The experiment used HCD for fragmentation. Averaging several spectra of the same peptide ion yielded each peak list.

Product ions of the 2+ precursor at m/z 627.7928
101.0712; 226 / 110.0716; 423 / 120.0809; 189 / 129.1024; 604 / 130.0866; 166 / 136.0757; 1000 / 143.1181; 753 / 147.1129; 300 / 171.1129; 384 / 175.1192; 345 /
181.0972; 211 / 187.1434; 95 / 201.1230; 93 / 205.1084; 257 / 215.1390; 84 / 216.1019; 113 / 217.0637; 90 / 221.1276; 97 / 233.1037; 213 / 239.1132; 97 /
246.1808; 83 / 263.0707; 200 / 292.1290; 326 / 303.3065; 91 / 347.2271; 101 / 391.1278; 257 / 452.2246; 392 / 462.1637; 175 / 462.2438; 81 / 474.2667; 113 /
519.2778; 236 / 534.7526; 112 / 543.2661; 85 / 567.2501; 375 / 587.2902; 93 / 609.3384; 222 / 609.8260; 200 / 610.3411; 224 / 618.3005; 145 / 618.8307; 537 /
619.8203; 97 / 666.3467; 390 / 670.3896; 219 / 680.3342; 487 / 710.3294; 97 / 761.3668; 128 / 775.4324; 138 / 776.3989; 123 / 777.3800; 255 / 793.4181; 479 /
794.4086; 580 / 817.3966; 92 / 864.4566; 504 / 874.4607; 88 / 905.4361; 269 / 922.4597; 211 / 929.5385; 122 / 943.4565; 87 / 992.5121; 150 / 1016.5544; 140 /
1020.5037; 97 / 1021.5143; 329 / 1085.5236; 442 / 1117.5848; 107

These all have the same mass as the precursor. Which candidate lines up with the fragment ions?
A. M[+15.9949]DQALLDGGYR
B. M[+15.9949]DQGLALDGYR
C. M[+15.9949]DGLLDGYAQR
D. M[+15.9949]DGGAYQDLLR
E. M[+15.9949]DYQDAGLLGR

The answer is A. b and y ions matched in the spectrum: 10 for A, 5 for B, 3 for C, 3 for D and 3 for E.

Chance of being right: 99%
Matched peaks:
136.08 imm(Y)
864.46 y8
680.33 y6
793.42 y7
452.22 y4
567.25 y5
175.12 y1
391.13 b3
101.07 imm(Q)
263.07 b2
462.16 b4
992.51 y9
776.40 y7-NH3